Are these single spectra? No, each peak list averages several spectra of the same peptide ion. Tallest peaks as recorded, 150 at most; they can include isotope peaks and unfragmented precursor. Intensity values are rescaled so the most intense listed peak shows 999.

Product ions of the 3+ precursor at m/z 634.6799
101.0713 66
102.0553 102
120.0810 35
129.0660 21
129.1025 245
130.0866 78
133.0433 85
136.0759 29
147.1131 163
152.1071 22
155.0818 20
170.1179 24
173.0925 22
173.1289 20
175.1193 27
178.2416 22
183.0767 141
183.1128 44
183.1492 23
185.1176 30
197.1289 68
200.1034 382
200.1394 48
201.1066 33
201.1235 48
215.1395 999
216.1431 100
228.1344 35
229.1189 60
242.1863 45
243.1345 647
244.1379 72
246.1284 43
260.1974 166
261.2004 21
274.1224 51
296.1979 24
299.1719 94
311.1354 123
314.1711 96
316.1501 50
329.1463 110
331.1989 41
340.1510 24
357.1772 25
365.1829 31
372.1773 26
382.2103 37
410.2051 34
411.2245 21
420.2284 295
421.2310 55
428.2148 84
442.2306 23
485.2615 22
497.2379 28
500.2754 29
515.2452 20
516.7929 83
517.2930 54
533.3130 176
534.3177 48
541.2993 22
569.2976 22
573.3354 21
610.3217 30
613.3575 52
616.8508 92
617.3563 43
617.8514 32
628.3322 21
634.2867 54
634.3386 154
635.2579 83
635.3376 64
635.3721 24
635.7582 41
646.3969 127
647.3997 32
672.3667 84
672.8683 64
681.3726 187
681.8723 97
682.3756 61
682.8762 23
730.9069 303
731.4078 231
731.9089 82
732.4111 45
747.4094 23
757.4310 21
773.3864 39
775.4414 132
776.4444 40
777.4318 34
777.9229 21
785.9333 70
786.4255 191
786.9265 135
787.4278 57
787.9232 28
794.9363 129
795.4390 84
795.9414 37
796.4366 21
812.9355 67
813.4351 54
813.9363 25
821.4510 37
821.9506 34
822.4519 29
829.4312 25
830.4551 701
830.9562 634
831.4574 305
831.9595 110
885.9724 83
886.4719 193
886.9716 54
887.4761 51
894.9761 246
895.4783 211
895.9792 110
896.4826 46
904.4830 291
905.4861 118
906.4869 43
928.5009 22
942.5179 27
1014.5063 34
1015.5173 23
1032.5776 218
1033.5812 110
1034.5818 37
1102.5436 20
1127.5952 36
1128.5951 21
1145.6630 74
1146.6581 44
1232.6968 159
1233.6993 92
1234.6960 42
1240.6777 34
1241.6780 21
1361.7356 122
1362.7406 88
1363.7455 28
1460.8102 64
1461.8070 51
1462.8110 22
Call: LEAQVESLKEELLC[+57.0215]LK (prob. 99%)
Explained intensity: 87%
Cleavages seen: 15 of 15
Order not shown by the fragments: none
Peak labels:
Imm-Q: 101.0713
Imm-E: 102.0553
y(1)-H2O: 129.1025
y(1)-NH3: 130.0866
Imm-C(cam): 133.0433
y(1): 147.1131
int(SL-CO): 173.1289
int(SL-H2O): 183.1128
int(AQ): 200.1034
int(QV-CO): 200.1394
int(AQ) isotope: 201.1066
int(SL): 201.1235
a(2): 215.1395
a(2) isotope: 216.1431
int(QV): 228.1344
int(VE): 229.1189
y(2)-H2O: 242.1863
b(2): 243.1345
b(2) isotope: 244.1379
int(LC[+57.0215]-CO): 246.1284
y(2): 260.1974
y(2) isotope: 261.2004
int(LC[+57.0215]): 274.1224
int(AQV): 299.1719
int(EAQ-H2O): 311.1354
b(3): 314.1711
int(VES): 316.1501
int(EAQ): 329.1463
int(QVE): 357.1772
int(EEL): 372.1773
y(3): 420.2284
y(3) isotope: 421.2310
int(EAQV): 428.2148
b(4): 442.2306
int(EELL): 485.2615
int(LKEE): 500.2754
y(8)++: 516.7929
y(8)++ isotope: 517.2930
y(4): 533.3130
y(4) isotope: 534.3177
b(5): 541.2993
y(9)++: 573.3354
y(10)++: 616.8508
y(10)++ isotope: 617.3563
y(10)++ 2nd isotope: 617.8514
y(5): 646.3969
y(5) isotope: 647.3997
y(11)-H2O++: 672.3667
y(11)-H2O++ isotope: 672.8683
y(11)++: 681.3726
y(11)++ isotope: 681.8723
y(11)++ 2nd isotope: 682.3756
y(11)++ 3rd isotope: 682.8762
y(12)++: 730.9069
y(12)++ isotope: 731.4078
y(12)++ 2nd isotope: 731.9089
y(12)++ 3rd isotope: 732.4111
y(6)-H2O: 757.4310
y(6): 775.4414
y(6) isotope: 776.4444
y(13)-H2O++: 785.9333
y(13)-NH3++: 786.4255
y(13)-NH3++ isotope: 786.9265
y(13)-NH3++ 2nd isotope: 787.4278
y(13)-NH3++ 3rd isotope: 787.9232
y(13)++: 794.9363
y(13)++ isotope: 795.4390
y(13)++ 2nd isotope: 795.9414
y(13)++ 3rd isotope: 796.4366
y(14)-H2O++: 821.4510
y(14)-H2O++ isotope: 821.9506
y(14)-H2O++ 2nd isotope: 822.4519
y(14)++: 830.4551
y(14)++ isotope: 830.9562
y(14)++ 2nd isotope: 831.4574
y(14)++ 3rd isotope: 831.9595
y(15)-H2O++: 885.9724
y(7)-H2O: 886.4719
y(7)-H2O isotope: 887.4761
y(15)++: 894.9761
y(15)++ isotope: 895.4783
y(15)++ 2nd isotope: 895.9792
y(15)++ 3rd isotope: 896.4826
y(7): 904.4830
y(7) isotope: 905.4861
y(7) 2nd isotope: 906.4869
y(8): 1032.5776
y(8) isotope: 1033.5812
y(8) 2nd isotope: 1034.5818
b(10): 1127.5952
b(10) isotope: 1128.5951
y(9): 1145.6630
y(9) isotope: 1146.6581
y(10): 1232.6968
y(10) isotope: 1233.6993
y(10) 2nd isotope: 1234.6960
y(11): 1361.7356
y(11) isotope: 1362.7406
y(11) 2nd isotope: 1363.7455
y(12): 1460.8102
y(12) isotope: 1461.8070
y(12) 2nd isotope: 1462.8110

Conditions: Organism of origin: Homo sapiens. The fragments were produced by HCD.